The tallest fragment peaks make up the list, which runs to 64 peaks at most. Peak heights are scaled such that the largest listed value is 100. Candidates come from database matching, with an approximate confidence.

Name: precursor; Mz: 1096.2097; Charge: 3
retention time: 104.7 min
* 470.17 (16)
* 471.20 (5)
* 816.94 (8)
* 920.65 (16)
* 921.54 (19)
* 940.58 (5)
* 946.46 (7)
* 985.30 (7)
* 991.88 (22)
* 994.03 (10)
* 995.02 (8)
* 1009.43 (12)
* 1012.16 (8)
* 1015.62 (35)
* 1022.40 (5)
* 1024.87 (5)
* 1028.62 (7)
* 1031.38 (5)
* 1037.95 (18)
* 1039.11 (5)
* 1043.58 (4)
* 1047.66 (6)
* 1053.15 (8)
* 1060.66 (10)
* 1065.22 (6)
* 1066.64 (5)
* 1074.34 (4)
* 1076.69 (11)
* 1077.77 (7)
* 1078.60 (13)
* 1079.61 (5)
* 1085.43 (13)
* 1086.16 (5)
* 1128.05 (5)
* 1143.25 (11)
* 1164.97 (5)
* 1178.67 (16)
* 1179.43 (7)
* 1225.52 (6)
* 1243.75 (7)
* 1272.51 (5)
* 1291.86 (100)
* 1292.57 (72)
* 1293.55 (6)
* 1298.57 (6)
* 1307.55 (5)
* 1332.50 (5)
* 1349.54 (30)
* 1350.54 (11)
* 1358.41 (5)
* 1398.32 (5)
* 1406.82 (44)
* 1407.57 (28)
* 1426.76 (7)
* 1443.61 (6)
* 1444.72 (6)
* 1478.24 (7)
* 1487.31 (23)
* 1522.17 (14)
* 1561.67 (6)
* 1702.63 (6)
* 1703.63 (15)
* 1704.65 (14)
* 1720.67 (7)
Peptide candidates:
#1 ELAC(cam)DDPEAEQVALLAVDYLNNHLLQGFK at M+1 (prob. 75%)
Observed mass: 3285.607 Da (M+1 peak)
Fragment assignments:
ion	m/z
y19++	1078.60
y20++	1143.25
y21++	1178.67
y23++	1291.86
y24++	1349.54
y25++	1406.82
y26+++	991.88
y27++	1522.17
y27+++	1015.62
y16-H2O++	920.65
y27-H2O+++	1009.43

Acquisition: Digestion protease: trypsin. Fragmentation used: CID. Fragments were measured at unit resolution, so match them within 0.5 m/z.